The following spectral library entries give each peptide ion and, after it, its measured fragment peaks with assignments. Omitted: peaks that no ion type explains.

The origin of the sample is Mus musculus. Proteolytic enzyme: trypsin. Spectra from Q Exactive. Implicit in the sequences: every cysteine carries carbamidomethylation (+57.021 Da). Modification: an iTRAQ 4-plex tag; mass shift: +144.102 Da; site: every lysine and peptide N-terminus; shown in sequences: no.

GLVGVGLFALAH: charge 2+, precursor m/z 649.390
110.071	31	H immonium
120.081	62	F immonium
145.108	10	tag ion
156.077	100	y_1
202.130	13	b_1
209.103	12	y_2-H2O
227.114	36	y_2
287.220	13	a_2
315.215	28	b_2
340.198	7	y_3
386.289	10	a_3
411.235	6	y_4
414.283	23	b_3
471.305	41	b_4
542.377	8	a_5
558.305	4	y_5
570.374	22	b_5
627.395	59	b_6
712.485	9	a_7
728.406	4	y_7
740.479	53	b_7
859.555	4	a_8
887.548	23	b_8
958.584	18	b_9
Confidence: 0.99

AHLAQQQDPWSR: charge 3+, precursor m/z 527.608
101.071	12	Q immonium
110.071	9	H immonium
145.108	14	tag ion
158.092	5	y_1-NH3
159.092	3	W immonium
175.119	24	y_1
233.648	10	b_3++
256.144	5	int PW-CO
257.124	3	int QQ
262.151	8	y_2
269.167	8	b_4++
273.145	5	y_4++
284.139	8	int PW
325.211	3	a_2
333.196	11	b_5++
353.205	39	b_2
388.712	4	b_6-NH3++
397.225	4	b_6++
438.295	7	a_3
448.229	7	y_3
466.290	20	b_3
537.327	18	b_4
545.283	100	y_4
660.309	7	y_5
665.385	7	b_5
771.344	5	y_6-NH3
788.369	7	y_6
899.401	5	y_7-NH3
916.427	6	y_7
Confidence: 0.99

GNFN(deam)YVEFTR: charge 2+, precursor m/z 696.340
120.081	17	F immonium
136.076	13	Y immonium
145.109	18	tag ion
158.093	12	y_1-NH3
175.119	58	y_1
202.130	10	b_1
229.118	6	int VE
235.144	6	int YV-CO
249.124	6	int FT
259.140	13	y_2-NH3
263.139	5	int YV
276.166	6	y_2
288.179	8	a_2
316.174	21	b_2
392.181	5	int YVE
406.208	9	y_3-NH3
423.235	17	y_3
435.248	28	a_3
463.243	18	b_3
552.279	7	y_4
578.270	41	b_4
651.347	9	y_5
741.333	16	b_5
814.410	100	y_6
912.415	7	y_7-NH3
929.438	30	y_7
969.445	6	b_7
1076.503	8	y_8
1190.549	5	y_9
Confidence: 0.99

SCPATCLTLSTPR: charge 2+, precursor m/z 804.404
145.108	45	tag ion
158.092	11	y_1-NH3
169.097	7	int PA
175.119	38	y_1
204.145	19	a_1
232.141	36	b_1
255.145	28	y_2-NH3
270.144	9	int PAT
272.171	21	y_2
364.177	30	a_2
373.219	10	y_3
374.160	9	b_2-H2O
375.167	10	int TCL
392.172	35	b_2
430.175	8	int CPAT
460.250	10	y_4
532.271	8	a_4
543.262	7	int PATCL
560.262	15	b_4
573.336	10	y_5
674.384	16	y_6
787.464	18	y_7
821.340	8	b_6
947.499	29	y_8
1035.478	7	b_8
1048.545	28	y_9
1119.579	22	y_10
1216.634	100	y_11
1376.666	33	y_12
Confidence: 0.99

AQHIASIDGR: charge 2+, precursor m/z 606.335
110.071	8	H immonium
112.087	3	R-NH3 immonium
145.108	15	tag ion
158.092	13	y_1-NH3
175.119	22	y_1
188.151	8	a_1
215.114	7	y_2-NH3
216.146	10	b_1
223.155	9	int HI-CO
232.140	100	y_2
251.150	6	int HI
266.124	4	int QH
316.211	7	a_2
329.158	3	y_3-H2O
330.140	6	y_3-NH3
344.205	21	b_2
347.168	5	y_3
367.707	5	b_6-H2O++
379.208	4	int QHI
450.246	3	int QHIA
453.269	26	a_3
481.264	37	b_3
547.285	10	y_5
566.356	5	a_4
594.348	8	b_4
618.321	39	y_6
665.386	4	b_5
731.405	31	y_7
734.410	5	b_6-H2O
868.465	29	y_8
979.498	5	y_9-NH3
980.520	6	b_8
996.521	10	y_9
Confidence: 0.99